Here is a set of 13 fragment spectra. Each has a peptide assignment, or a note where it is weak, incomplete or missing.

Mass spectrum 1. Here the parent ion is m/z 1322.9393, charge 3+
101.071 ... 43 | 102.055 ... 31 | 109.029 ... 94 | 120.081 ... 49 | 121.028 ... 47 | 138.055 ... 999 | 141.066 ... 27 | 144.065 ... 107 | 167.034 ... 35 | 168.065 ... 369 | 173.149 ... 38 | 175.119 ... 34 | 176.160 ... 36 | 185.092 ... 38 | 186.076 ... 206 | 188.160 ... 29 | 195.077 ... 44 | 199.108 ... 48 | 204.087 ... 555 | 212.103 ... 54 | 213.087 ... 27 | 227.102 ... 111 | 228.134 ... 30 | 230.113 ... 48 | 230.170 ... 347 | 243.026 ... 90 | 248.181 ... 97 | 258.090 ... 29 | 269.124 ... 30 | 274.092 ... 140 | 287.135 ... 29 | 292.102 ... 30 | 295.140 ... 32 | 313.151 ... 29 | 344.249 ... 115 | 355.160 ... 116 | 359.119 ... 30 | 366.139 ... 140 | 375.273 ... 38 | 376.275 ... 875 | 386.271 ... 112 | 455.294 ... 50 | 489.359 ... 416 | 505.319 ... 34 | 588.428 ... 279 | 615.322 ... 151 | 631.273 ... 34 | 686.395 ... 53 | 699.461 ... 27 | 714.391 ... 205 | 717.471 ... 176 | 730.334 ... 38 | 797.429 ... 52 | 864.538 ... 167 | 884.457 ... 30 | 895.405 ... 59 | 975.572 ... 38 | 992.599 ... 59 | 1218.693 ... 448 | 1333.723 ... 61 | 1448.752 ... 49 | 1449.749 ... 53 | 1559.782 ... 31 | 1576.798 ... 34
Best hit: unknown

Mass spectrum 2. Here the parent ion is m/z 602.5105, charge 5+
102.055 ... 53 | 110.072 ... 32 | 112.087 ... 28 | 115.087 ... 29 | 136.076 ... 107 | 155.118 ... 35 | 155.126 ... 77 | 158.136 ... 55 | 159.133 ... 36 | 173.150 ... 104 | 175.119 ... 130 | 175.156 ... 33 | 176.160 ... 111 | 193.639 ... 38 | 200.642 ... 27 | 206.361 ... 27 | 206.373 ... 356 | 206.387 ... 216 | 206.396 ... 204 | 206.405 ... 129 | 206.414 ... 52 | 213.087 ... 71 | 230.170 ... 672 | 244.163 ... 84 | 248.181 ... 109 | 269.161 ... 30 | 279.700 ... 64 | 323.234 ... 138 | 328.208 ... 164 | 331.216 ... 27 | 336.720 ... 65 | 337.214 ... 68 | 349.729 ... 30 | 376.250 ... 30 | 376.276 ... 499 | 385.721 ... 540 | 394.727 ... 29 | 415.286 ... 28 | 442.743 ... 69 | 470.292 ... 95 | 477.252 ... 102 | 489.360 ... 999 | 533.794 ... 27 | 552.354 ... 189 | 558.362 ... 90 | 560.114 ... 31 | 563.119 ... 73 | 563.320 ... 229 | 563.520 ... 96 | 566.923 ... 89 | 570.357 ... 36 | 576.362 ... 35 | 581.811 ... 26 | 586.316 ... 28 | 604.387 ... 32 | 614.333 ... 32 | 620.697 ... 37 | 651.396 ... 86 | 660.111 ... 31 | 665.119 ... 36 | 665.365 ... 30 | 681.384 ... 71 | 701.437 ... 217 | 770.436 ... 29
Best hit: no peptide assigned

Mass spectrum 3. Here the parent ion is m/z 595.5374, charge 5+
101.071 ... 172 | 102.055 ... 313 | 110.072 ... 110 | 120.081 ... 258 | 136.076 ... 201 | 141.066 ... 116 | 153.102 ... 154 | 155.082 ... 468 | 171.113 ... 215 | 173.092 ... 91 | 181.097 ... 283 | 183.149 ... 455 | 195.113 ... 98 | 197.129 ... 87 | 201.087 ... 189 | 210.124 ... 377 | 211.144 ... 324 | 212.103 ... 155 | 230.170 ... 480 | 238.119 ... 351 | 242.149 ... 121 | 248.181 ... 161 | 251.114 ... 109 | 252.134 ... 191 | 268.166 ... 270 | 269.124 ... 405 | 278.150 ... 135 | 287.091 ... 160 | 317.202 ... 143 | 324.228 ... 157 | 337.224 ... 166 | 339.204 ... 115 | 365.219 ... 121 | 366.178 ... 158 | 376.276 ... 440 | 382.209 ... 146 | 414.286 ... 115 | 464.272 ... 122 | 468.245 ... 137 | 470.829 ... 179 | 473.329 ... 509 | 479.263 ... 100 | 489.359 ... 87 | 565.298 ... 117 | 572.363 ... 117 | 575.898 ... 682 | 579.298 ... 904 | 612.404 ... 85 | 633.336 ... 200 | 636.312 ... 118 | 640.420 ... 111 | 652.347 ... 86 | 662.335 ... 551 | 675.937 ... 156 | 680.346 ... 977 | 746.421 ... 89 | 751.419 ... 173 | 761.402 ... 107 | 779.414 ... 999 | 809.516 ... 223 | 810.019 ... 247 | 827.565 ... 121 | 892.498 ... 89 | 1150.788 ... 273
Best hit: none found

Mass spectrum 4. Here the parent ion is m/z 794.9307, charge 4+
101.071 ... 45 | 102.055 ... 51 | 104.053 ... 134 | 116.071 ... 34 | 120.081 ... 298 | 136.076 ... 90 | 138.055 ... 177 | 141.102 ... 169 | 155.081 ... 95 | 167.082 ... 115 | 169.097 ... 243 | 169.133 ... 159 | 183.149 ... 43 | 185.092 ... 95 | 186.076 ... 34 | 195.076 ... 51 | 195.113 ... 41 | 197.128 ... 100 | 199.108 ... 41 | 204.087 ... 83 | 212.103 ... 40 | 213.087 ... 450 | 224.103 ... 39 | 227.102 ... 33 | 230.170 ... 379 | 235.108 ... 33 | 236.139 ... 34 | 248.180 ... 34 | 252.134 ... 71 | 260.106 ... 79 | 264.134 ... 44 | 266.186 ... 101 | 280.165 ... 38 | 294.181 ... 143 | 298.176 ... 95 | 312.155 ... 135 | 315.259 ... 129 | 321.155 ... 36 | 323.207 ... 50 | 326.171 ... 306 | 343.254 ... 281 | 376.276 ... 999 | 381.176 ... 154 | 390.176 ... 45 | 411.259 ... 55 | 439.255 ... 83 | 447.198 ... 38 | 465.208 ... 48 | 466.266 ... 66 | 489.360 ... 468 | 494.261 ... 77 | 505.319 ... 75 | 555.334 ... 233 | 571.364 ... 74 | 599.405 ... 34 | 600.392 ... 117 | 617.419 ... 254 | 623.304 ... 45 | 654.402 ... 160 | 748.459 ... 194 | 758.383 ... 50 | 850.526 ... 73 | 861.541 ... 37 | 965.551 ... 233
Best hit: no peptide assigned

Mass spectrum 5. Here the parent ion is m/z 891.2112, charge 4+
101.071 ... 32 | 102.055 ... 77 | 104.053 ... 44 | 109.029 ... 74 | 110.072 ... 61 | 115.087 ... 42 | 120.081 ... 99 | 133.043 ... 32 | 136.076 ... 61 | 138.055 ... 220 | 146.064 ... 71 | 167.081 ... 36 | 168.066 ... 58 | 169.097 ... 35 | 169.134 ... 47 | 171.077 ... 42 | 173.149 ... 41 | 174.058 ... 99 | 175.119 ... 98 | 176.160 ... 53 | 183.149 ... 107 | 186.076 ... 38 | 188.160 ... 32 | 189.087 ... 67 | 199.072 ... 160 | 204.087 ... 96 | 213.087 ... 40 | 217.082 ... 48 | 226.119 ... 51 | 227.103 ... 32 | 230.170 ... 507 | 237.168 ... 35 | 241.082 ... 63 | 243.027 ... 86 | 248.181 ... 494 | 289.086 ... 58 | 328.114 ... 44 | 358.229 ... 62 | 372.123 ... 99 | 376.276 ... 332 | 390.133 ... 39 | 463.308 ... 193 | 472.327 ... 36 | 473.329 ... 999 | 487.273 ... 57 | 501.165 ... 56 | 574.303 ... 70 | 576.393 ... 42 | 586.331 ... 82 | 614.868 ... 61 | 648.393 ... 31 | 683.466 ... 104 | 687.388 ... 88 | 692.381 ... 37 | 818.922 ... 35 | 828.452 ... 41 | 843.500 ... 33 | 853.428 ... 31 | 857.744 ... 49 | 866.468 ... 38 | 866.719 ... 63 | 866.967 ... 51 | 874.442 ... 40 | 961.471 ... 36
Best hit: no reliable match

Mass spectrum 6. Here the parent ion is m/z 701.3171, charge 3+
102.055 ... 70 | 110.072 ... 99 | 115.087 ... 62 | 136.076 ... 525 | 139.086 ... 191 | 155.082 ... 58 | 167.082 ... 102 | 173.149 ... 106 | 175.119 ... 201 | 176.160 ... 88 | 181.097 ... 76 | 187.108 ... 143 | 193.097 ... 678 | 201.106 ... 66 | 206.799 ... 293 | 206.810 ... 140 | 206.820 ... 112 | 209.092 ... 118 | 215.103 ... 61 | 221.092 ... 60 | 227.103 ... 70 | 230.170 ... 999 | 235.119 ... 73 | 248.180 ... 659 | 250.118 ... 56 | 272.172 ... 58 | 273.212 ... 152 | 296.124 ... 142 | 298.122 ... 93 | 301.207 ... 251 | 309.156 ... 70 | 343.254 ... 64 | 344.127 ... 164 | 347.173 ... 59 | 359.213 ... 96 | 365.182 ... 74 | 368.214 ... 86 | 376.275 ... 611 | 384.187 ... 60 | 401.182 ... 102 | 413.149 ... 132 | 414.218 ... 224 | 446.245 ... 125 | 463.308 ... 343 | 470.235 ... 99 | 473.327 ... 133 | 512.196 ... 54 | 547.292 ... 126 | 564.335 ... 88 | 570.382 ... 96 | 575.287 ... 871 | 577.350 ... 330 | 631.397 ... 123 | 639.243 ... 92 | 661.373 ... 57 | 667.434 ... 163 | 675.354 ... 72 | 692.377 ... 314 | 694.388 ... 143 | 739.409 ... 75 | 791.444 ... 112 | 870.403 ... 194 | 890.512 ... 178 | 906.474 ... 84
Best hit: [TMT6plex]-ESEPES[Phospho]PMDVDNSK[TMT6plex] (very strong, 99%)
Assignments: 376.275 [y1]; 463.308 [y2]; 577.350 [y3]; 692.377 [y4]; 791.444 [y5]; 906.474 [y6]; 359.213 [b1]; 446.245 [b2]; 575.287 [b3]; 675.354 [y4-NH3]; 870.403 [b6-H3PO4]; 547.292 [a3]; 344.127 [int. PMD]; 102.055 [imm. E]; 230.170 [tag ion]

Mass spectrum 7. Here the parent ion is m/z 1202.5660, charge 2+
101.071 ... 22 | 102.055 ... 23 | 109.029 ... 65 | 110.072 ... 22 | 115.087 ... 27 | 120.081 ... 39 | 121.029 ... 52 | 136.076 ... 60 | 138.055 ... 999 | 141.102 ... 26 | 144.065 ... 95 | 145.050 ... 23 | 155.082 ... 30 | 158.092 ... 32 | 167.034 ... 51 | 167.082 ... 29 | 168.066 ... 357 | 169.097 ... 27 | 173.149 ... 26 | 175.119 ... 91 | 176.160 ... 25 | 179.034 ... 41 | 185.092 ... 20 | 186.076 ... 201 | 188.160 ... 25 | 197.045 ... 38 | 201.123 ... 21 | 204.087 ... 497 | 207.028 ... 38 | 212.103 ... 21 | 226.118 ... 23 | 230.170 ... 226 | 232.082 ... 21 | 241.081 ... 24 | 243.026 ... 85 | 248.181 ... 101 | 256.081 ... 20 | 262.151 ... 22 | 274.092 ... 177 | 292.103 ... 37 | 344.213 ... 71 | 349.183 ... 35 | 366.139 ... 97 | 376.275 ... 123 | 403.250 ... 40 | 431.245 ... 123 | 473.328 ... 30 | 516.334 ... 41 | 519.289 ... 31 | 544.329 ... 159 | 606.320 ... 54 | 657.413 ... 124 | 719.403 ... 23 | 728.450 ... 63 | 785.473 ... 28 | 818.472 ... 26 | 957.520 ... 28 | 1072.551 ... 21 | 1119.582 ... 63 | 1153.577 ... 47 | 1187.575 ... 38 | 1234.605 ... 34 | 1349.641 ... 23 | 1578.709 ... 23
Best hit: [TMT6plex]-NSLLAGGDDDTMS[Phospho]VISGISSR (weak, 60%) / [TMT6plex]-NSLLAGGDDDT[Phospho]MSVISGISSR (weak, 40%)
The site of the modification is ambiguous.
Assignments under the best match: 175.119 [y1]; 262.151 [y2]; 349.183 [y3]; 519.289 [y5]; 606.320 [y6]; 719.403 [y7]; 818.472 [y8]; 344.213 [b1]; 431.245 [b2]; 544.329 [b3]; 657.413 [b4]; 728.450 [b5]; 785.473 [b6]; 957.520 [b8]; 1072.551 [b9]; 1187.575 [b10]; 158.092 [y1-NH3]; 1119.582 [y11-H3PO4]; 1234.605 [y12-H3PO4]; 1349.641 [y13-H3PO4]; 1578.709 [y16-H3PO4]; 403.250 [a2]; 516.334 [a3]; 1153.577 [precursor-H3PO4++]; 230.170 [tag ion]

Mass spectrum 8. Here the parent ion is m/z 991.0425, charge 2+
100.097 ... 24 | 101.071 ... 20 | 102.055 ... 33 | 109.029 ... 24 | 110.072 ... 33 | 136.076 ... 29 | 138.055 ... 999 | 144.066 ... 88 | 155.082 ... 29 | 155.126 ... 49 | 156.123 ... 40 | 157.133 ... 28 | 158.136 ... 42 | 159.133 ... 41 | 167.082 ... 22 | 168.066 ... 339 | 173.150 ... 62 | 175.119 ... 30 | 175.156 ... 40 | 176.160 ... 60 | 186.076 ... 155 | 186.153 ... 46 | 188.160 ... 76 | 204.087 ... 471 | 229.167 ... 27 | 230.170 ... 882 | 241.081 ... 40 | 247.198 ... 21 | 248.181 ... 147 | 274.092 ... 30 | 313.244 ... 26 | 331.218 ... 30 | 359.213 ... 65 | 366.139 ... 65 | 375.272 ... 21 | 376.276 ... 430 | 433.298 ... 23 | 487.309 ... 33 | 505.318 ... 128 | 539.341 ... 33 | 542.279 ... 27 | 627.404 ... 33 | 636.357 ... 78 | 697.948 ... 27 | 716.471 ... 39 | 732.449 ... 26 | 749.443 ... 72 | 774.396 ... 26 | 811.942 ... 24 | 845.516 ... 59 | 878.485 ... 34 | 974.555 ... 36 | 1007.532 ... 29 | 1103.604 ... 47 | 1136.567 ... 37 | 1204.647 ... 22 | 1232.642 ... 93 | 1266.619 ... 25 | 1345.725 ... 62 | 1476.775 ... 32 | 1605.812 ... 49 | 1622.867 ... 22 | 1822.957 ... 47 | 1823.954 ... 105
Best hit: [TMT6plex]-EK[TMT6plex]EEEELMEK[TMT6plex] (very strong, 99%)
Assignments: 376.276 [y1]; 505.318 [y2]; 636.357 [y3]; 749.443 [y4]; 878.485 [y5]; 1007.532 [y6]; 1136.567 [y7]; 1622.867 [y9]; 811.942 [y9++]; 359.213 [b1]; 716.471 [b2]; 845.516 [b3]; 974.555 [b4]; 1103.604 [b5]; 1232.642 [b6]; 1345.725 [b7]; 1476.775 [b8]; 1605.812 [b9]; 487.309 [y2-H2O]; 331.218 [a1]; 1204.647 [a6]; 102.055 [imm. E]; 230.170 [tag ion]

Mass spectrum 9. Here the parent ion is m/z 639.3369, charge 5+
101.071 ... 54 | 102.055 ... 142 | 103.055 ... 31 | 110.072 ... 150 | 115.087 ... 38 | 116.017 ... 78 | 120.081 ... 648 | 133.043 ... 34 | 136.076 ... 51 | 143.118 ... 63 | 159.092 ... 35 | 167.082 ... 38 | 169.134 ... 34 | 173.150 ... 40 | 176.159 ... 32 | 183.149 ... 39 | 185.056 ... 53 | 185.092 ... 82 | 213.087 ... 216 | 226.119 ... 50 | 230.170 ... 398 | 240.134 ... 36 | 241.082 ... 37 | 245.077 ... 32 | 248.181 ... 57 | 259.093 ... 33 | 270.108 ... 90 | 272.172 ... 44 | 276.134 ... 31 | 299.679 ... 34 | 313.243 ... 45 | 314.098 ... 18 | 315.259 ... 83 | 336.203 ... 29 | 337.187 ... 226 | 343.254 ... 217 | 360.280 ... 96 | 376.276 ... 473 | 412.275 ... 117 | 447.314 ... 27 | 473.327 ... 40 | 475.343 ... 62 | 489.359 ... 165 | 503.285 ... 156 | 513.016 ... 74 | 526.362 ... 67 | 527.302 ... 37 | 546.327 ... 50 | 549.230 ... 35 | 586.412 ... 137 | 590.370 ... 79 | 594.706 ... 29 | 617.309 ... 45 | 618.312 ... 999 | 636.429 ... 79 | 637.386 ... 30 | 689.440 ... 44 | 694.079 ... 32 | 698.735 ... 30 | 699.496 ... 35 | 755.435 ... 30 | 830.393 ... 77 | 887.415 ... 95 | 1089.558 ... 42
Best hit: [TMT6plex]-LC[Carbamidomethyl]DPDGLS[Phospho]DEEDQK[TMT6plex]PVRLPLK[TMT6plex] via the M+1 peak (strong, 95%) / [TMT6plex]-LC[Carbamidomethyl]DPDGLS[Phospho]DEEDQ[Deamidated]K[TMT6plex]PVRLPLK[TMT6plex] (very weak, 5%)
The 1 Da shift has two readings: isotope or deamidation.
Assignments under the best match: 376.276 [y1]; 489.359 [y2]; 586.412 [y3]; 699.496 [y4]; 526.362 [y7++]; 513.016 [y9+++]; 637.386 [y12+++]; 343.254 [b1]; 503.285 [b2]; 618.312 [b3]; 830.393 [b5]; 887.415 [b6]; 315.259 [a1]; 185.092 [int. DP-CO]; 213.087 [int. DP]; 241.082 [int. EE-H2O]; 245.077 [int. DE]; 259.093 [int. EE]; 270.108 [int. PDG]; 101.071 [imm. Q]; 102.055 [imm. E]; 133.043 [imm. C(cam)]; 230.170 [tag ion]

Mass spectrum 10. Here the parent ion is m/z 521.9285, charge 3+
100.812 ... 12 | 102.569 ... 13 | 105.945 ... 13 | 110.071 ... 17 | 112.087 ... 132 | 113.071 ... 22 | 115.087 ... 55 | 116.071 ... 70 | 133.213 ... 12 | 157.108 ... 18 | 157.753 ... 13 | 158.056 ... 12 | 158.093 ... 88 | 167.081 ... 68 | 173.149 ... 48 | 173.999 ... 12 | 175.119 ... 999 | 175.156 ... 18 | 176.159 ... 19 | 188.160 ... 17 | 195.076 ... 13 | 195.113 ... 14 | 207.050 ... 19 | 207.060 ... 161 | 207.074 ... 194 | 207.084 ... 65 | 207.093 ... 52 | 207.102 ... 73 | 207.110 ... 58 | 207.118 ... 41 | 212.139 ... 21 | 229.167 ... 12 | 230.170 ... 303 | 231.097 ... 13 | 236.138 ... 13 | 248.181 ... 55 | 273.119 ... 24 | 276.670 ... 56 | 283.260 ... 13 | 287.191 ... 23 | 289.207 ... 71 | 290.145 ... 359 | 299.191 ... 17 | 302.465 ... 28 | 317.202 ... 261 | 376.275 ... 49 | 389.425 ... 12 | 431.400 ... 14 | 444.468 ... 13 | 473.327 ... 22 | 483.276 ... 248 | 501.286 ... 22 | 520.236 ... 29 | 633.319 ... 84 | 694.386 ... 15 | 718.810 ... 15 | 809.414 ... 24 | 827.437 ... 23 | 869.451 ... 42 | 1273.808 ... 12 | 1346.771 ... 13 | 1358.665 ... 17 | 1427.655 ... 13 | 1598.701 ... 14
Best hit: [TMT6plex]-SPS[Phospho]PPRLTEDR (strong, 95%)
Assignments: 175.119 [y1]; 290.145 [y2]; 520.236 [y4]; 633.319 [y5]; 317.202 [b1]; 157.108 [y1-H2O]; 158.093 [y1-NH3]; 273.119 [y2-NH3]; 869.451 [y7-NH3]; 483.276 [b3-H3PO4]; 289.207 [a1]; 195.113 [int. PP]; 231.097 [int. TE]; 694.386 [int. PPRLTE]; 112.087 [imm. R-NH3]; 230.170 [tag ion]

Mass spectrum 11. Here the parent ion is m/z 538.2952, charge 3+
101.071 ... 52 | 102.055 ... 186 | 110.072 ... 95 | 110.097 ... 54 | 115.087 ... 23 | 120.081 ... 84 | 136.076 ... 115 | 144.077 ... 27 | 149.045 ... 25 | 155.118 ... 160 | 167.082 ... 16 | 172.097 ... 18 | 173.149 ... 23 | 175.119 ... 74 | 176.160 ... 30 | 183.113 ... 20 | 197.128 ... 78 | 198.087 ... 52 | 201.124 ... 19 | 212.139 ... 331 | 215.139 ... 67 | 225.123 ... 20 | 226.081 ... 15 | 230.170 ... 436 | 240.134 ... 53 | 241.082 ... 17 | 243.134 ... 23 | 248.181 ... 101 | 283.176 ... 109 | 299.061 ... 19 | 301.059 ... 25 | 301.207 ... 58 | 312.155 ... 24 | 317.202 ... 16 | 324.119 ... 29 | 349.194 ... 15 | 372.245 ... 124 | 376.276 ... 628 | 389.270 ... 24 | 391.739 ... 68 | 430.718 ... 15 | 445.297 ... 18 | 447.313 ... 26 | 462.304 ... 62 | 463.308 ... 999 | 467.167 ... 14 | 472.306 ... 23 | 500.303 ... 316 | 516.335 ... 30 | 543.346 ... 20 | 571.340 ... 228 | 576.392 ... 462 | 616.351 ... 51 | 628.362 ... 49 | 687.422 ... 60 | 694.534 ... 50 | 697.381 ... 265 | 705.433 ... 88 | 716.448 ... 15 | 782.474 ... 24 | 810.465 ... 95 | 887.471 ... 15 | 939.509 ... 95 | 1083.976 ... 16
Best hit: [TMT6plex]-AAQAGS[Phospho]LEISK[TMT6plex] (very strong, 99%)
Assignments: 376.276 [y1]; 463.308 [y2]; 576.392 [y3]; 705.433 [y4]; 301.207 [b1]; 372.245 [b2]; 500.303 [b3]; 571.340 [b4]; 628.362 [b5]; 445.297 [y2-H2O]; 687.422 [y4-H2O]; 697.381 [b6-H3PO4]; 810.465 [b7-H3PO4]; 939.509 [b8-H3PO4]; 472.306 [a3]; 543.346 [a4]; 183.113 [int. IS-H2O]; 201.124 [int. IS]; 215.139 [int. LE-CO]; 225.123 [int. LE-H2O]; 243.134 [int. LE]; 101.071 [imm. Q]; 102.055 [imm. E]; 230.170 [tag ion]

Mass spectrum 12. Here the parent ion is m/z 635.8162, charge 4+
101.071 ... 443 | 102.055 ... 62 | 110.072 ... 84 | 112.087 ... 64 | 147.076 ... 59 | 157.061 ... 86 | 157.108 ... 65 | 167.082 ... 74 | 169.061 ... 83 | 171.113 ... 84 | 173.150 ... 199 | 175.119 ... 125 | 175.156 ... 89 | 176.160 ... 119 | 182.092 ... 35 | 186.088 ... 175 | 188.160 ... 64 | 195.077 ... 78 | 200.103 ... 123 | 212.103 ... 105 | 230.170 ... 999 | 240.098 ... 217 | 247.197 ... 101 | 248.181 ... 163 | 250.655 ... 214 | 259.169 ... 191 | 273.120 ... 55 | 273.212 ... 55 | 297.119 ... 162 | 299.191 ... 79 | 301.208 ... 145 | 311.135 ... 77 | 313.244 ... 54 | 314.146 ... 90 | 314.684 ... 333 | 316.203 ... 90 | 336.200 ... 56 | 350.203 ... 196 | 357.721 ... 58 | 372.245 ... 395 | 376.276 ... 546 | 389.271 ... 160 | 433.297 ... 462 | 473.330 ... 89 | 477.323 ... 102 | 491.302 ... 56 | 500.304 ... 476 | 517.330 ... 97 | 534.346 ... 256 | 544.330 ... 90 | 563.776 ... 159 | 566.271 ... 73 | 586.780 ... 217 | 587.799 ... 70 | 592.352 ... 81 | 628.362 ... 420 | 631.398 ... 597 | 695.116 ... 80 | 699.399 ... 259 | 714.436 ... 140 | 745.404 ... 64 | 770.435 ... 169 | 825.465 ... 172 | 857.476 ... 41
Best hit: [TMT6plex]-AAQQAASSSGQGQQAQT[Phospho]PTGK[TMT6plex] (strong, 95%)
Assignments: 376.276 [y1]; 433.297 [y2]; 534.346 [y3]; 631.398 [y4]; 316.203 [y4++]; 301.208 [b1]; 372.245 [b2]; 500.304 [b3]; 628.362 [b4]; 699.399 [b5]; 770.435 [b6]; 857.476 [b7]; 714.436 [y5-H3PO4]; 357.721 [y5-H3PO4++]; 273.212 [a1]; 186.088 [int. GQ]; 200.103 [int. AQ]; 273.120 [int. SGQ]; 314.146 [int. QGQ]; 101.071 [imm. Q]; 230.170 [tag ion]

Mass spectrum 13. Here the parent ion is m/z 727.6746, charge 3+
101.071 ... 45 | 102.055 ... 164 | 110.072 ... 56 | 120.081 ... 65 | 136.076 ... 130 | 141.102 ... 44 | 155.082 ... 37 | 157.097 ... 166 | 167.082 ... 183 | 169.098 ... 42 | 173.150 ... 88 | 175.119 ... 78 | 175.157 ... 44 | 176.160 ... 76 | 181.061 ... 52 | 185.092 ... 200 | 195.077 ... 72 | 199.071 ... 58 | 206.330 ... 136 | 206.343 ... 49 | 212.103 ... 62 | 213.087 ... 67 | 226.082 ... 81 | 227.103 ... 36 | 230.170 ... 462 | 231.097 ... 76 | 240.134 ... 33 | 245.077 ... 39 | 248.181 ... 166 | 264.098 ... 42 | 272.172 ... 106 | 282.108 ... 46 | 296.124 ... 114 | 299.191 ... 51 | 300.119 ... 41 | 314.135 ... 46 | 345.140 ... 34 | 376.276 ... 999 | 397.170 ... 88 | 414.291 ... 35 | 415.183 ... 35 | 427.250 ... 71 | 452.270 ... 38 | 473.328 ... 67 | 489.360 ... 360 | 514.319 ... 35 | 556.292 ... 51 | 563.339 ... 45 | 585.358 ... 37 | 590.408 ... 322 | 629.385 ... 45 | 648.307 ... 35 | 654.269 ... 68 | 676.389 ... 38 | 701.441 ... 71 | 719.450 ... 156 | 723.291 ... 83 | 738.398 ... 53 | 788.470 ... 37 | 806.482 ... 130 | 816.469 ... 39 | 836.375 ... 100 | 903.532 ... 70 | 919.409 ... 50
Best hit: [TMT6plex]-S[Phospho]QES[Phospho]LTENPSETLK[TMT6plex] (strong, 95%)
Assignments: 376.276 [y1]; 489.360 [y2]; 590.408 [y3]; 719.450 [y4]; 806.482 [y5]; 903.532 [y6]; 452.270 [y6++]; 397.170 [b1]; 654.269 [b3]; 701.441 [y4-H2O]; 788.470 [y5-H2O]; 427.250 [b2-H3PO4]; 556.292 [b3-H3PO4]; 723.291 [b4-H3PO4]; 836.375 [b5-H3PO4]; 157.097 [int. PS-CO]; 167.082 [int. PS-H2O]; 185.092 [int. PS]; 212.103 [int. NP]; 213.087 [int. TE-H2O]; 231.097 [int. TE]; 296.124 [int. PSE-H2O]; 314.135 [int. PSE]; 345.140 [int. TEN]; 415.183 [int. PSET]; 101.071 [imm. Q]; 102.055 [imm. E]; 230.170 [tag ion]

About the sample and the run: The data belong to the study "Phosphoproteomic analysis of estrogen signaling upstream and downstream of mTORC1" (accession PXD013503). Taxon: Homo sapiens. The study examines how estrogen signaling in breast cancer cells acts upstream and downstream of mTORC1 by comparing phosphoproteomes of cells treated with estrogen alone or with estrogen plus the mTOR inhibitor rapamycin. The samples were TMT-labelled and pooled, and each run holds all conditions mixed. Analysis was carried out on Q Exactive.